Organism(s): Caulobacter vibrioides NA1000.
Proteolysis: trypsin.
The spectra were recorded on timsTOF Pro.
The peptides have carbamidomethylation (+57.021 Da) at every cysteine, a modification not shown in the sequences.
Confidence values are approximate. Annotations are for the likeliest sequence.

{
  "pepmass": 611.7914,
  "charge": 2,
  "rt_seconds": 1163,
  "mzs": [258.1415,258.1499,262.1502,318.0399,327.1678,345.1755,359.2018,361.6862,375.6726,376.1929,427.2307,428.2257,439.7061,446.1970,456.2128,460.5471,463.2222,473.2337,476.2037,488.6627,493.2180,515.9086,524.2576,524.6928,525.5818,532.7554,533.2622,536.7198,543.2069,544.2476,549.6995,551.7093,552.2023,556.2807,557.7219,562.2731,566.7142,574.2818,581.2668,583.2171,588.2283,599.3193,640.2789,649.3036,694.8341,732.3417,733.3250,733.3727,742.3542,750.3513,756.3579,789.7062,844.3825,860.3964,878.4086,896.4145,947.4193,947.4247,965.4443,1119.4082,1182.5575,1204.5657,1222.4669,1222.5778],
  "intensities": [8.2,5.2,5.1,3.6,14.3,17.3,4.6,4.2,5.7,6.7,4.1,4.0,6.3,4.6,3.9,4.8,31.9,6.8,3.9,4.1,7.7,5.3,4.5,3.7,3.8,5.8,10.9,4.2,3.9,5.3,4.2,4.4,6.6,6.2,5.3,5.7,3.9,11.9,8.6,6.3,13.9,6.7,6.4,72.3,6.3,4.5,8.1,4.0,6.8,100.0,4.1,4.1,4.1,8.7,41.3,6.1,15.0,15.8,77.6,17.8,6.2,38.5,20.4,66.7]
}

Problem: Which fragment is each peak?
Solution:
262.1502  y2
376.1929  y3
463.2222  y4
649.3036  y5
750.3513  y6
878.4086  y7
439.7061  y7^2+
965.4443  y8
532.7554  y9^2+
258.1415  b3
345.1755  b4
473.2337  b5
574.2818  b6
446.1970  y4-17
732.3417  y6-18
733.3250  y6-17
860.3964  y7-18
947.4247  y8-18
327.1678  b4-18
742.3542  b7-18
1222.5778  parent

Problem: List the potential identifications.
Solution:
1) TGVSQTWSNSR (99%)

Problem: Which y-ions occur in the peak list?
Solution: y2, y3, y4, y5, y6, y7, y8 and y9.

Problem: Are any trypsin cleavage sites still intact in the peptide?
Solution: Zero missed sites.

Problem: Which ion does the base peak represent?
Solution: Peak at m/z 750.3513, assigned y6: the last 6 residues (TWSNSR), charge 1+.